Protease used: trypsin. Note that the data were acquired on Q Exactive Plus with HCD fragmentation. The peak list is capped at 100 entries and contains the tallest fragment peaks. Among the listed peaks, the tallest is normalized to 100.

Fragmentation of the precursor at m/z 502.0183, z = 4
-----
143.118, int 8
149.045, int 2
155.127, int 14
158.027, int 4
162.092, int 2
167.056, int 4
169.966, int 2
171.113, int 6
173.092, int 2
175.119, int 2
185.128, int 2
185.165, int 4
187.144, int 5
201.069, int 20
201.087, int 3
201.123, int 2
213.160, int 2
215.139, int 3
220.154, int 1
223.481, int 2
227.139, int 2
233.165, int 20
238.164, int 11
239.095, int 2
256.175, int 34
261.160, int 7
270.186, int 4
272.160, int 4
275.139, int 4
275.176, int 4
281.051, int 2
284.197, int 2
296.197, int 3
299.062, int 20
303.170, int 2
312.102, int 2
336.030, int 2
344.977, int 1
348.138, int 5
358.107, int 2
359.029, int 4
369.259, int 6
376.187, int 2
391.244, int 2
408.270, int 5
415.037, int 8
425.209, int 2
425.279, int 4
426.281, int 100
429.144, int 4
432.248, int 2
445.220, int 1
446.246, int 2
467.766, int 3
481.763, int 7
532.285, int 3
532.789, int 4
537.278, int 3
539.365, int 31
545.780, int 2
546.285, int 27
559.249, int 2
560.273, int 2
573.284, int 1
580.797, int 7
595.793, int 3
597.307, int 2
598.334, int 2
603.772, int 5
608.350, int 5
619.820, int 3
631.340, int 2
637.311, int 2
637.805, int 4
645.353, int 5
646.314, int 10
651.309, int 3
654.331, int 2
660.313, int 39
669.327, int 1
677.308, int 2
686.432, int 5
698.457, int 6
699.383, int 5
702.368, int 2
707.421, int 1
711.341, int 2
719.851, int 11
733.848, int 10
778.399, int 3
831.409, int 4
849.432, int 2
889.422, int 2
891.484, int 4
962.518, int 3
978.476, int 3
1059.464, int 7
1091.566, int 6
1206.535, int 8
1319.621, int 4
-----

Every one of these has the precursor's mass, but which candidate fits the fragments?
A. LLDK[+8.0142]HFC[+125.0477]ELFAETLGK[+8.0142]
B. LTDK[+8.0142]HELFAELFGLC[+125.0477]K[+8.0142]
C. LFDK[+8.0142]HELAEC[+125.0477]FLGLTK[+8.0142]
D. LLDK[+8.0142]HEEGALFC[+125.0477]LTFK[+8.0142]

Answer: C
Looking at matched b and y ions, we get 3 for A, 4 for B, 19 for C and 2 for D.

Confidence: very strong
Fragment annotation: 143.118 = internal LG-CO; 155.127 = y1; 171.113 = internal LG; 173.092 = internal AE-CO; 185.128 = internal LA; 187.144 = internal LT-CO; 201.087 = internal AE; 215.139 = internal LT; 233.165 = a2; 238.164 = y2-H2O; 256.175 = y2; 261.160 = b2; 270.186 = y5^2+; 272.160 = internal GLT; 284.197 = internal LGL; 358.107 = internal EC[+125.0477]; 369.259 = y3; 376.187 = b3; 408.270 = y4-H2O; 426.281 = y4; 429.144 = internal AEC[+125.0477]; 446.246 = b7^2+; 481.763 = b8^2+; 537.278 = b9-H2O^2+; 539.365 = y5; 546.285 = b9^2+; 631.340 = b5-H2O; 651.309 = b10-H2O^2+; 660.313 = b10^2+; 686.432 = y6; 733.848 = b11^2+; 778.399 = b6; 891.484 = b7; 962.518 = b8; 1091.566 = b9; 1319.621 = b10